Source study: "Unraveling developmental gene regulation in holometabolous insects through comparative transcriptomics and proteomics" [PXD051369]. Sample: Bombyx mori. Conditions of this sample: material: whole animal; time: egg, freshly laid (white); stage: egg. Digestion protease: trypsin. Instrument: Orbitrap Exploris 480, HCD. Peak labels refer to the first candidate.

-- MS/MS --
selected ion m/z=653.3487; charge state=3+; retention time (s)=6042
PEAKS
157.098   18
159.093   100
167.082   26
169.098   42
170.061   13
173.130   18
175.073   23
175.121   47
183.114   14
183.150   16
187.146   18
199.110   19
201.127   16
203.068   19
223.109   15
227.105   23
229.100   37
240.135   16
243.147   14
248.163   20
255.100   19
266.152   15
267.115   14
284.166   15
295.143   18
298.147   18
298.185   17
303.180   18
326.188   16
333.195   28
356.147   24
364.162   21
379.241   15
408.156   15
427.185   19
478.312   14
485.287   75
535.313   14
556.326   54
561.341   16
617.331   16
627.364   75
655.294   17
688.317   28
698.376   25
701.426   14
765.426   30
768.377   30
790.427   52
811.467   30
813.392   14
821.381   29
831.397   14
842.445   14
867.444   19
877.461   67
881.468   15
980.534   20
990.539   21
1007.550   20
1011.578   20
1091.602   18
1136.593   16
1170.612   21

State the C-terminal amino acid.
Arginine, i.e. R.

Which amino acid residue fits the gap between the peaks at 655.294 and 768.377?
gap=113.083; residue=leucine or isoleucine (L/I); residue mass=113.084

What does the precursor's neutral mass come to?
Taking the proton mass 1.00728 off the m/z and then multiplying by 3 gives 1957.024 Da.

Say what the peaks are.
y1 175.12, y5 485.29, y5++ 243.15, y6 556.33, y7 627.36, y8 790.43, y9 877.46, y10 990.54, y11 1091.60, b7 655.29, b8 768.38, b9 867.44, internal-AAP 240.14, internal-PPA 266.15

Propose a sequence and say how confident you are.
#1 AASC(cam)PPALVTLSYAAPAAAR (prob. 0.99)

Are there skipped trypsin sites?
Zero missed sites.

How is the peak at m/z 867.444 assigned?
The ion observed at m/z 867.444 is b9. It represents the first 9 residues (AASCPPALV), charge 1+.

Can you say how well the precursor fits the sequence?
theoretical_mz=653.3437; error=+7.7 ppm.